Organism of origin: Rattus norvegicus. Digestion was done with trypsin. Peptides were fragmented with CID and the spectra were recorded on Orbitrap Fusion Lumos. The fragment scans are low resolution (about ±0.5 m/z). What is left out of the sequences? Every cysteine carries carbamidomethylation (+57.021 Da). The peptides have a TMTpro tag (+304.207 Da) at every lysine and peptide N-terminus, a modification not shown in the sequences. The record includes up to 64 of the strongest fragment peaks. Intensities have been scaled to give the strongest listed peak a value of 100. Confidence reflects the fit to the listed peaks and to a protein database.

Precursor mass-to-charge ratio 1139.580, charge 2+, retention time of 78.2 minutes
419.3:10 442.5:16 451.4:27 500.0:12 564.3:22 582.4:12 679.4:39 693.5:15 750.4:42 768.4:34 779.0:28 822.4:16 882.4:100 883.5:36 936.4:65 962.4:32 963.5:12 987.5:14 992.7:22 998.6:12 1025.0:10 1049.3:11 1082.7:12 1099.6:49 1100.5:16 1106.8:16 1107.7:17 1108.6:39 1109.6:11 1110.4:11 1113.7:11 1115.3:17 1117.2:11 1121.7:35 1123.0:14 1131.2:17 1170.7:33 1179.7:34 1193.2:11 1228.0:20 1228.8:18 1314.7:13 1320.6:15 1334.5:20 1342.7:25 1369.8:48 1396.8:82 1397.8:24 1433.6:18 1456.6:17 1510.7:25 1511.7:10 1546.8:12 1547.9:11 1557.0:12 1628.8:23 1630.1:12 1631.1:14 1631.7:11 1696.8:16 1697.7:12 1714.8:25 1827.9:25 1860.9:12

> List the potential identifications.
NYGENPEAYNEELK
Est. probability: 99%

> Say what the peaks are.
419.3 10 b1
442.5 16 ?
451.4 27 y1
500.0 12 ?
564.3 22 y2 or b2-H2O
582.4 12 b2
679.4 39 ?
693.5 15 y3
750.4 42 b4-H2O
768.4 34 b4
779.0 28 ?
822.4 16 y4
882.4 100 b5
883.5 36 b5 M+1
936.4 65 y5
962.4 32 b6-NH3
963.5 12 b6-NH3 M+1
987.5 14 ?
992.7 22 ?
998.6 12 ?
1025.0 10 ?
1049.3 11 ?
1082.7 12 y6-NH3
1099.6 49 y6
1100.5 16 y6 M+1
1106.8 16 ?
1107.7 17 ?
1108.6 39 b7
1109.6 11 b7 M+1
1110.4 11 ?
1113.7 11 ?
1115.3 17 ?
1117.2 11 ?
1121.7 35 ?
1123.0 14 ?
1131.2 17 ?
1170.7 33 y7
1179.7 34 b8
1193.2 11 ?
1228.0 20 ?
1228.8 18 ?
1314.7 13 ?
1320.6 15 ?
1334.5 20 ?
1342.7 25 b9
1369.8 48 ?
1396.8 82 y9
1397.8 24 y9 M+1
1433.6 18 ?
1456.6 17 b10
1510.7 25 y10
1511.7 10 y10 M+1
1546.8 12 ?
1547.9 11 ?
1557.0 12 ?
1628.8 23 ?
1630.1 12 ?
1631.1 14 ?
1631.7 11 ?
1696.8 16 y12
1697.7 12 y12 M+1
1714.8 25 b12
1827.9 25 b13
1860.9 12 ?

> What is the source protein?
Tyrosine-protein phosphatase non-receptor type 23 (Ptpn23, F1M951), residues 33 to 46.